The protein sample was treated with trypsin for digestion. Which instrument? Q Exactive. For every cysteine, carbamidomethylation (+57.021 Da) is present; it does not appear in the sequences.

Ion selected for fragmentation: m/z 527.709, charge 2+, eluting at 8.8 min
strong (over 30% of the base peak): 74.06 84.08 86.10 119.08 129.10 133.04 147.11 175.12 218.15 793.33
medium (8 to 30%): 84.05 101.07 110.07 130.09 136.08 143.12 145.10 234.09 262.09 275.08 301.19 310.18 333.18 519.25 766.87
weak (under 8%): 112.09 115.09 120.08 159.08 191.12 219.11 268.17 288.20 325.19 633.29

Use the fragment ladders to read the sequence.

The neutral mass of the precursor (m/z 527.709, 2+) is 1053.403 Da.

For the y series, read from the C-terminus and start from water plus a proton (19.018):
y1 147.11: +128.09 = K
y2 218.15: +71.04 = A
y3 333.18: +115.03 = D
y4 519.25: +186.07 = W
y5 633.29: +114.04 = N
y6 793.33: +160.04 = C(+57.02)
MH+ minus the last y ion: 261.08 = a gap that may be C(+57.02) + T, or M(+15.99) + N (this step gives no order)

Partial sequence: [261.08]CNWDAK.

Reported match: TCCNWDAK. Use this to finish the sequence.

Gap 261.08 -> TC(cam) (261.078)
Total: 1053.401 Da calculated, 1053.403 Da from the precursor.

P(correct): 99%
Identified fragments:
147.11 → y1
218.15 → y2
333.18 → y3
519.25 → y4
633.29 → y5
793.33 → y6
262.09 → b2
129.10 → y1-18
130.09 → y1-17
74.06 → a1
234.09 → a2
84.08 → K-17 immonium
133.04 → C(cam) immonium